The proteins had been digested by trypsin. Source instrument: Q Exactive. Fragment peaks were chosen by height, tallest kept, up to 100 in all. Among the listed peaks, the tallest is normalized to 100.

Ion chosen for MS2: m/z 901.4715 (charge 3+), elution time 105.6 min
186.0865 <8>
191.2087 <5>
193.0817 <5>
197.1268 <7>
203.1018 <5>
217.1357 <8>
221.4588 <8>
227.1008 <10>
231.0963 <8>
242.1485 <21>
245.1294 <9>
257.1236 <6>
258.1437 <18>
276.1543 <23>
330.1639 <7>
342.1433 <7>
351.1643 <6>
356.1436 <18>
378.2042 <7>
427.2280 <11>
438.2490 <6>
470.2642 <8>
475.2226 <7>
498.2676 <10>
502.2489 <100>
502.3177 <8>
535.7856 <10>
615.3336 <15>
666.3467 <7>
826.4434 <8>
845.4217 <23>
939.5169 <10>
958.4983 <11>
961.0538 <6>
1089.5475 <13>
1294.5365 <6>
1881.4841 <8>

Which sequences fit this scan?
* LQNAASVAALMLTTEVMITEIPEEK (99%)

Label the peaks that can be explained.
186.0865 → int NA
203.1018 → y_3++
217.1357 → int LM-CO
227.1008 → int PE
231.0963 → int TE
242.1485 → b_2
245.1294 → int LM
257.1236 → int NAA
258.1437 → y_2-H2O
276.1543 → y_2
330.1639 → int TEV
356.1436 → int PEE
427.2280 → b_4
475.2226 → int MITE
498.2676 → b_5
502.2489 → y_4
615.3336 → y_5
666.3467 → b_7-H2O
826.4434 → b_9
845.4217 → y_7
939.5169 → b_10
958.4983 → y_8
1089.5475 → y_9

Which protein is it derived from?
Chaperonin GroEL (groEL, A0A0K2G9S5), residues 503 to 527.

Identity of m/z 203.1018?
m/z 203.1018 represents y_3++, namely the last 3 residues (EEK), charge 2+.

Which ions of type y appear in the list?
y2, y3, y4, y5, y7, y8 and y9.